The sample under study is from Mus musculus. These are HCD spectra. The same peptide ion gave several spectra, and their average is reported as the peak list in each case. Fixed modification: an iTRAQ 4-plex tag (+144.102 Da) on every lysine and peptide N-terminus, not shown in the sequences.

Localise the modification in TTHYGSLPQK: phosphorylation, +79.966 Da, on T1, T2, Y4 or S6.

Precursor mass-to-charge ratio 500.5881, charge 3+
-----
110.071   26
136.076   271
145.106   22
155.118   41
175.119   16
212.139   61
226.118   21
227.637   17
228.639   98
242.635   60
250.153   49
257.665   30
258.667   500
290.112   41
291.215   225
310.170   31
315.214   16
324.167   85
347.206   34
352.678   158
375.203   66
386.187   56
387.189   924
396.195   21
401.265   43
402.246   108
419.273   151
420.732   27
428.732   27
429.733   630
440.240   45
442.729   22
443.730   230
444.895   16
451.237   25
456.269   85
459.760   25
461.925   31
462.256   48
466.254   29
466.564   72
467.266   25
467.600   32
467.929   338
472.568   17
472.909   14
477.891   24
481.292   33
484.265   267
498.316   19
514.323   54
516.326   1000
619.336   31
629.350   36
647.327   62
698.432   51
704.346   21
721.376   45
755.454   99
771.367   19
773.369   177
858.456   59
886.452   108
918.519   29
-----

Ion evidence (b4^2 at 324.167, b5^2 at 352.678 and b4 at 647.327) fits S6, not Y4. Localization to S6 is in line with b4^2 at 324.167, b5^2 at 352.678 and b3 at 484.265; localization to T2 is not. S6 accounts for b4^2 at 324.167, b5^2 at 352.678 and b3 at 484.265, which T1 cannot do. Modified at S6: TTHYGS(ph)LPQK.

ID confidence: very high
Peak identities: y1 (291.22), y2 (419.27), y3 (516.33), y3^2 (258.67), b2 (347.21), b3 (484.27), b3^2 (242.64), b4 (647.33), b4^2 (324.17), b5 (704.35), b5^2 (352.68), y2-18 (401.27), y2-17 (402.25), y3-18 (498.32), y3-17^2 (250.15), y5-98 (698.43), y6-98 (755.45), y7-98 (918.52), y7-98^2 (459.76), b3-18 (466.25), b6-98 (773.37), b6-98^2 (387.19), b7-98 (886.45), b7-98^2 (443.73), a3 (456.27), a4 (619.34), precursor-98^3 (467.93), internal PQ (226.12), Imm-H (110.07), Imm-Y (136.08), whole tag (145.11)